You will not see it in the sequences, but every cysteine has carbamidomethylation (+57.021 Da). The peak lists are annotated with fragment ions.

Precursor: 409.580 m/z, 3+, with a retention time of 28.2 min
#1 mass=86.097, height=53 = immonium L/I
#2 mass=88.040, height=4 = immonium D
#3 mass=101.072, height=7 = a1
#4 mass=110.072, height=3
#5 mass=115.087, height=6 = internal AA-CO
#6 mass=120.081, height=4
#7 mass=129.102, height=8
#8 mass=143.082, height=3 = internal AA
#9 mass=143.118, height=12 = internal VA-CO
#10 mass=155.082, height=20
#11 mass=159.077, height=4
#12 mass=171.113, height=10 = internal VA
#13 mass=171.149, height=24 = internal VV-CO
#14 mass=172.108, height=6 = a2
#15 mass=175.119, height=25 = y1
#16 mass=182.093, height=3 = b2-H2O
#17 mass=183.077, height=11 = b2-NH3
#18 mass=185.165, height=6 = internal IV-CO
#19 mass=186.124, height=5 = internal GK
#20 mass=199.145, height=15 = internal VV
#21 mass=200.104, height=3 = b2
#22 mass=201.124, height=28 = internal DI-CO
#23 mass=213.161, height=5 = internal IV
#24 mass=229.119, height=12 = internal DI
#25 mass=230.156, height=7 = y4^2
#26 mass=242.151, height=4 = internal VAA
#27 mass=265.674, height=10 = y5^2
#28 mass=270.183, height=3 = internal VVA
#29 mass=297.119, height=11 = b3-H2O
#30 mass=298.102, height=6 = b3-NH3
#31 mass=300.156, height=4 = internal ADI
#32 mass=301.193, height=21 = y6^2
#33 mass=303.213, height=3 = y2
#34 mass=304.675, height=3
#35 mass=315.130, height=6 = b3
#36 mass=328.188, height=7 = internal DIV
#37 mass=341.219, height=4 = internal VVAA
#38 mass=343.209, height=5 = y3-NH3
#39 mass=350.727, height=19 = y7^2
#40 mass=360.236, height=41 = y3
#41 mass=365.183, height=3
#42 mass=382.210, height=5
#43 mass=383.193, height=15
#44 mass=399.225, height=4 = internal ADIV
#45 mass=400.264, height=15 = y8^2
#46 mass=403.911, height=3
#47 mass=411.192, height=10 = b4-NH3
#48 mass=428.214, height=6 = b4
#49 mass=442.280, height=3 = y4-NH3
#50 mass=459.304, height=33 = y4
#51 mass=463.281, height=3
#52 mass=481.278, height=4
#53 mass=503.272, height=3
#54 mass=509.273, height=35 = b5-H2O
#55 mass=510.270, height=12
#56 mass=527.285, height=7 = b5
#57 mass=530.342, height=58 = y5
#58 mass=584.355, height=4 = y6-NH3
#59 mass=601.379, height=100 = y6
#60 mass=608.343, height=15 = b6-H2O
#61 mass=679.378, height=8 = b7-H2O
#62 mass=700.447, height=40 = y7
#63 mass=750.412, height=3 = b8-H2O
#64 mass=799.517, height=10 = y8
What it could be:
  QADIVVAAVGKR (99%)
PTMs: none
Chemical formula: C53H95N17O16
Explained intensity: 89%
Neutral mass: 1225.718 Da
Order not shown by the fragments: Q1-A2

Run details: The sample is from Burkholderia sp. H5.7(2011). Sample details: strain: SRS-46; genome: SAMN08567954; material: cells; treatment: untreated (no uranium); dose: 0 µM uranium; time: 1 day; medium: 4 M medium with 0.04% yeast extract. The sample was digested using trypsin. The instrument in this experiment was Q Exactive.